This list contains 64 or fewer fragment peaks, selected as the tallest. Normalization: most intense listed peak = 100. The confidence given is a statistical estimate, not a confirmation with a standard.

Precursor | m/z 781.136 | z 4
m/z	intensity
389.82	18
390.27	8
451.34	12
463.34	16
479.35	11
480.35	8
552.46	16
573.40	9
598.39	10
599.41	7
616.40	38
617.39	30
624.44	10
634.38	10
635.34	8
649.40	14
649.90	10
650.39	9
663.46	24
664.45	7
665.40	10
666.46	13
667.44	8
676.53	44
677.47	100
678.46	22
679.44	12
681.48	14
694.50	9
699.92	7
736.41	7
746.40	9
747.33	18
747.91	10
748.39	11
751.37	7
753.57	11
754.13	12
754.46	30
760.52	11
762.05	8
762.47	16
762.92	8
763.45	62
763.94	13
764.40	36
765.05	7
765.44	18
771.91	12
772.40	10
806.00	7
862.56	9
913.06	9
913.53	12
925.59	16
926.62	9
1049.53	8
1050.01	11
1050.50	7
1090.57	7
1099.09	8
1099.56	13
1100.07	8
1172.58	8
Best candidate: (+304.21)-NM(+15.99)IPFDQMTIDDLNEVFPETK(+304.21)
How sure: likely, 65%
Lower-ranked matches: (+304.21)-NMIPFDQM(+15.99)TIDDLNEVFPETK(+304.21) (long shot, 30%)
Annotated peaks under the best match:
663.46  y3-H2O+
552.46  y2+
463.34  y5++
925.59  y5+
681.48  y3+
451.34  y1+
760.52  y4-H2O+
862.56  y12++ or b12-H2O++
913.06  y13++
926.62  y5+ isotope
1172.58  b17++
1100.07  y16++
1049.53  b15++
1099.09  b16++
806.00  y11++
699.92  b9++

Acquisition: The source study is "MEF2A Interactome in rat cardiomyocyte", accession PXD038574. Derived from Rattus norvegicus. Sample conditions: strain: Sprague Dawley; material: primary neonatal cardiomyocytes; treatment: anti-Flag immunoprecipitation; medium: DMEM/F12 with 10% fetal bovine serum; mixed conditions: 3 Flag-MEF2A transfected and 3 non-transfected control IPs. The proteins underwent trypsin digestion. MS/MS on Orbitrap Fusion, fragmentation by CID. The fragment scans are low resolution (about ±0.5 m/z).